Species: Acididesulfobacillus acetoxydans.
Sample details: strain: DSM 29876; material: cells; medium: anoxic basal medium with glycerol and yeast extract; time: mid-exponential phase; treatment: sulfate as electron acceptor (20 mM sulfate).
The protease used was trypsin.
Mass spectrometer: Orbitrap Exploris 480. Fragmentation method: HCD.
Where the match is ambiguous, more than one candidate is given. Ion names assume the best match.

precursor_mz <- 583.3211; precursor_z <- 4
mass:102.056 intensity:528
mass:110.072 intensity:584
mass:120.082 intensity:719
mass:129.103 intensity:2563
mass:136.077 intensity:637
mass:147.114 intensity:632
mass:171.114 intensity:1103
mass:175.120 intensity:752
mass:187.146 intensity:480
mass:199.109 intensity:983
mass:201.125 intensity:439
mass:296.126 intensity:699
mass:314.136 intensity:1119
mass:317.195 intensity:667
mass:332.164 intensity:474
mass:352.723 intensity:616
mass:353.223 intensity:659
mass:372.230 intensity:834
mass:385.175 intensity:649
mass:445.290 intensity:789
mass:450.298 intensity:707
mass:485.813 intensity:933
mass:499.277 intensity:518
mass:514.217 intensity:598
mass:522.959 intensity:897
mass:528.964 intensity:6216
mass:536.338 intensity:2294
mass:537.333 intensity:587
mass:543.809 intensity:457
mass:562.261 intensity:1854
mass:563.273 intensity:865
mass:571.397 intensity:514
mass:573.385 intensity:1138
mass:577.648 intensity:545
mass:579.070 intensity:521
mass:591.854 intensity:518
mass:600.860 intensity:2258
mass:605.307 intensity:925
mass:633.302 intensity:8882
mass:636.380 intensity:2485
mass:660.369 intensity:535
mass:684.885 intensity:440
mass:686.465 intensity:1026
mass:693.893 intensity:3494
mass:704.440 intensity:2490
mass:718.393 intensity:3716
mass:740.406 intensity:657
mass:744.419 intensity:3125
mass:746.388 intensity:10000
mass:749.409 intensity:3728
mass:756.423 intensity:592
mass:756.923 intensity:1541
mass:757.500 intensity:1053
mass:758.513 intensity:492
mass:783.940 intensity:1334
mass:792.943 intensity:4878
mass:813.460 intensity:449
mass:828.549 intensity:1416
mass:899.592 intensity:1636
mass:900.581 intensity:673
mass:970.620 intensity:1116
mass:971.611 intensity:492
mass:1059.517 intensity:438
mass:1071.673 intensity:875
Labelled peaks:
y1 175.120
y3 317.195
y4 445.290
y5 573.385
y6 686.465
y7 757.500
y8 828.549
y9 899.592
y9(2+) 450.298
y10 970.620
y10(2+) 485.813
y11 1071.673
y11(2+) 536.338
y12(2+) 600.860
y13(2+) 636.380
y14(2+) 693.893
y15(2+) 744.419
y16(2+) 792.943
y16(3+) 528.964
b4 562.261
b5 633.302
b6 746.388
b9 1059.517
y12-18(2+) 591.854
y14-18(2+) 684.885
y16-18(2+) 783.940
a5 605.307
a6 718.393
precursor-17(4+) 579.070
internal PT-28 171.114
internal PT 199.109
internal PTD-18 296.126
internal PTD 314.136
internal PTDA 385.175
internal PTDAE 514.217
Imm-E 102.056
Imm-F 120.082
Putative peptide: RFEEALPTDAETAAAALKKAAR
How sure: very strong
Other contenders: none close
Modified residues: none
Elemental formula: C101H168N30O33
Theoretical neutral mass: 2329.2390 Da
Precursor error: +7.0 ppm
Explained intensity: 75%
Bond coverage: 17 of 21
From protein: Small ribosomal subunit protein bS20 (rpsT, A0A8S0W616)
Location: 34-55
Protein's organism: Acididesulfobacillus acetoxydans
Residues whose order the peaks leave open: R1-E4